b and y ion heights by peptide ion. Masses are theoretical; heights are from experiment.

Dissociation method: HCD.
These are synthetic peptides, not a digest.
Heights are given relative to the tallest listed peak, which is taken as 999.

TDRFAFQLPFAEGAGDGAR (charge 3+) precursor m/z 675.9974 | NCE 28
175.119=40 (y1);303.178=210 (y3);369.682=40 (b6++);373.183=20 (b3);402.186=20 (y9++);418.204=60 (y4);433.711=240 (b7++);475.226=270 (y5);490.253=210 (b8++);524.246=989 (y11++)
538.780=120 (b9++);546.263=130 (y6);580.788=100 (y12++);591.289=140 (b5);603.284=679 (y7);612.314=50 (b10++);647.833=50 (b11++);712.354=20 (b12++);732.327=430 (y8);738.357=150 (b6)
740.865=20 (b13++);803.364=509 (y9);866.416=619 (b7);950.433=260 (y10);979.500=999 (b8);1047.485=979 (y11);1160.569=40 (y12);1223.621=50 (b10);1294.658=20 (b11)

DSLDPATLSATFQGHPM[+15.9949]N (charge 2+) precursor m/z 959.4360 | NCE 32
133.061=60 (y1);203.066=490 (b2);280.096=80 (y2);316.150=330 (b3);377.149=969 (y3);431.177=460 (b4);514.208=210 (y4);528.230=90 (b5);571.229=430 (y5);599.267=150 (b6)
699.288=200 (y6);700.315=340 (b7);744.351=280 (y14++);813.399=280 (b8);846.356=330 (y7);900.431=50 (b9);947.404=500 (y8);1018.441=420 (y9);1105.473=999 (y10);1218.557=420 (y11)
1219.584=140 (b12);1319.605=200 (y12);1487.695=110 (y14)

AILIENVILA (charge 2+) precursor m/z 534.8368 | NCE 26
185.128=310 (b2);203.139=779 (y2);298.213=180 (b3);411.297=80 (b4);540.339=40 (b5);654.382=170 (b6);753.451=999 (b7);866.535=310 (b8)